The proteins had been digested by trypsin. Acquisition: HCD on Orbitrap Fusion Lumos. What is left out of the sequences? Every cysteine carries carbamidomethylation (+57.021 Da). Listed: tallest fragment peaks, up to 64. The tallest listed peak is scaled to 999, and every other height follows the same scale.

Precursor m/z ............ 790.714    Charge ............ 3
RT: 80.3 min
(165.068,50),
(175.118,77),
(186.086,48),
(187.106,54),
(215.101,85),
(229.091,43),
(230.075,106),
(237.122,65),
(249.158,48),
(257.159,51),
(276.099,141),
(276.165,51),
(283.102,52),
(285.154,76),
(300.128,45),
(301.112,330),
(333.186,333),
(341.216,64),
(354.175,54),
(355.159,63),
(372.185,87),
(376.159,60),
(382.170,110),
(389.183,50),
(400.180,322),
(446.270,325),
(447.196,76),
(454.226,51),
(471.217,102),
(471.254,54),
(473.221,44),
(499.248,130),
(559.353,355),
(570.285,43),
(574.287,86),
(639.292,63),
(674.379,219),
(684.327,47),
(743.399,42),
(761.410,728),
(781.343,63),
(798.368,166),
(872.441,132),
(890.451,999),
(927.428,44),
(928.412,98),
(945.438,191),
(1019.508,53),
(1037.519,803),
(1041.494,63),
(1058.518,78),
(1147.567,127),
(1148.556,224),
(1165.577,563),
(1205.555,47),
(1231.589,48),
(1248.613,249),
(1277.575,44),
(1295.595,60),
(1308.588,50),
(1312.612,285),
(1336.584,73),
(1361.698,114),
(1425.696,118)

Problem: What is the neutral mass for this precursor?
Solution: 2369.120 Da, which is the difference m/z − 1.00728 multiplied by 3.

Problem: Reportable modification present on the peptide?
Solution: Yes, the following: oxidation on M12 and deamidation on Q15.

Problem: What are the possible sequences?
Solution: VDGGAVANNFLM(+15.99)QFQ(+0.98)SDILGTR - 0.99

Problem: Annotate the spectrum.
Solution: y1 = 175.118, y2 = 276.165, y3 = 333.186, y4 = 446.270, y5 = 559.353, y6 = 674.379, y7 = 761.410, y8 = 890.451, y9 = 1037.519, y10 = 1165.577, y11 = 1312.612, y12 = 1425.696, b2 = 215.101, b5 = 400.180, b6 = 499.248, b7 = 570.285, b8 = 684.327, b9 = 798.368, b10 = 945.438, b11 = 1058.518, b12 = 1205.555, y7-H2O = 743.399, y8-H2O = 872.441, y9-H2O = 1019.508, y10-H2O = 1147.567, y10-NH3 = 1148.556, y10-H2O++ = 574.287, y11-CH4SO = 1248.613, y11-NH3 = 1295.595, y12-CH4SO = 1361.698, b5-H2O = 382.170, b9-NH3 = 781.343, b10-H2O = 927.428, b10-NH3 = 928.412, b11-NH3 = 1041.494, a2 = 187.106, a5 = 372.185, a6 = 471.254, internal-AN = 186.086, internal-NN = 229.091, internal-DGG = 230.075, internal-M(+15.99)Q = 276.099, internal-VAN = 285.154, internal-ANN = 300.128, internal-DGGA = 301.112, internal-NNF = 376.159, internal-LM(+15.99)Q = 389.183, internal-ANNF = 447.196